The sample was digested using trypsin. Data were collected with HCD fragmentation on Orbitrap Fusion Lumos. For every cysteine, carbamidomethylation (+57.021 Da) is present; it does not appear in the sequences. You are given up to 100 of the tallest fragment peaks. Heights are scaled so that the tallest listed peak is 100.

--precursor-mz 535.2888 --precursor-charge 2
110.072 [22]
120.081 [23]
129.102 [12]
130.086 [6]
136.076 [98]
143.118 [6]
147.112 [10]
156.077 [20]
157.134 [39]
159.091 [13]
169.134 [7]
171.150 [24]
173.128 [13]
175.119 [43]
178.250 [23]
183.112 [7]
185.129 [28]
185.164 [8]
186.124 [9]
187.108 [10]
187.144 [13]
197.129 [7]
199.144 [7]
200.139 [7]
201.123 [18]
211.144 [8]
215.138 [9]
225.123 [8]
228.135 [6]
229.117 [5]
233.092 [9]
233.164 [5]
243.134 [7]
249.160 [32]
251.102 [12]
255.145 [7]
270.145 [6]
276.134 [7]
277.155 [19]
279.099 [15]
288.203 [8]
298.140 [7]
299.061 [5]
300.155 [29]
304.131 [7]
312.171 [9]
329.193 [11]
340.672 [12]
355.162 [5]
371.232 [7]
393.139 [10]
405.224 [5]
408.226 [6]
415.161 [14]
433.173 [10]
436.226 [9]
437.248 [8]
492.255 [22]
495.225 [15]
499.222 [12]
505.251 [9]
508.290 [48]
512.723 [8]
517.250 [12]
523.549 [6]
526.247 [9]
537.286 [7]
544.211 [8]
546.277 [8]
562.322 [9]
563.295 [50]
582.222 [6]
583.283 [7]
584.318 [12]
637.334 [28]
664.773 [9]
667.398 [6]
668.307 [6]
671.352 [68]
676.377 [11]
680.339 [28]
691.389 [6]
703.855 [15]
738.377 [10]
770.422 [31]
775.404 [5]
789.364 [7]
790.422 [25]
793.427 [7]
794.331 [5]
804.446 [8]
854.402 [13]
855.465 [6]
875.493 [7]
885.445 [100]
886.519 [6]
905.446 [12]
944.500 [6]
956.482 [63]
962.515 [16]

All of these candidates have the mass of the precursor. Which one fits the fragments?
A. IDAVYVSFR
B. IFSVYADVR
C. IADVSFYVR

The answer is C.

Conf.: 99%
Peak identities:
175.12 y1+
437.25 y3+
584.32 y4+
671.35 y5+
770.42 y6+
885.45 y7+
956.48 y8+
185.13 b2+
300.16 b3+
157.13 a2+
120.08 imm F
136.08 imm Y